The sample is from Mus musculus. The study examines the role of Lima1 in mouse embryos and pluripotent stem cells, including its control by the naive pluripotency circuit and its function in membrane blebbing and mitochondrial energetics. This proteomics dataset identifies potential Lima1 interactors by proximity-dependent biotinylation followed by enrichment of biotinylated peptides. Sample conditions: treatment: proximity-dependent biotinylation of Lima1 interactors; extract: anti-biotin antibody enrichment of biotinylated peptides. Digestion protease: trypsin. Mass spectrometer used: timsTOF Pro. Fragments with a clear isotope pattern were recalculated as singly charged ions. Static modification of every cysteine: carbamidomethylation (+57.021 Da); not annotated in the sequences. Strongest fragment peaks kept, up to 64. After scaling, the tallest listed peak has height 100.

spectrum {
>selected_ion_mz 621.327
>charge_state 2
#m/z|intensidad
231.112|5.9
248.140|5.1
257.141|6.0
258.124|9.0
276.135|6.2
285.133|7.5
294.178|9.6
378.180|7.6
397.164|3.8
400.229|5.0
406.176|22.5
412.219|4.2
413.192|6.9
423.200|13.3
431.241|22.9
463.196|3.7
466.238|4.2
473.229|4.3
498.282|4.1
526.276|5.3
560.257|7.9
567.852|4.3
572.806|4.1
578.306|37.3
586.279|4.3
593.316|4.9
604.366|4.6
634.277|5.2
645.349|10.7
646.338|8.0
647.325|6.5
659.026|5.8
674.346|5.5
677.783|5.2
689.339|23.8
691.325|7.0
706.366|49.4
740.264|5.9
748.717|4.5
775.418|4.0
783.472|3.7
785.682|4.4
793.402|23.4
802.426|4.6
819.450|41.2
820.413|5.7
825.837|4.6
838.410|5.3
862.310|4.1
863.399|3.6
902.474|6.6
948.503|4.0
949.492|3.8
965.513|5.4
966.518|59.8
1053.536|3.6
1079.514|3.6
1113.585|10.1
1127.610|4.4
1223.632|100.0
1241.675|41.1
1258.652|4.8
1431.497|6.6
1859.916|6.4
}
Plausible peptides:
1. QFFLQFHFK - 99%
Mods: none | Elemental formula: C64H84N14O12 | Share of listed intensity explained: 54% | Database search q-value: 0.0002 | Protein: Splicing factor 3A subunit 2 (Sf3a2, G3UVU2) | Location: 205-213 | Residues the ladder does not order: F8-K9
Assigned peaks:
248.14  a2+
257.14  internal FH-CO
258.12  b2-H2O+
276.14  b2+
285.13  internal FH
294.18  y2+
406.18  b3-NH3+
413.19  internal QFH
423.20  b3+
431.24  y3+
526.28  internal LQFH
560.26  internal QFHF
578.31  y4+
646.34  b5-H2O+
647.33  b5-NH3+
689.34  y5-NH3+
706.37  y5+
793.40  b6-H2O+
802.43  y6-NH3+
819.45  y6+
949.49  y7-NH3+
966.52  y7+
1113.59  y8+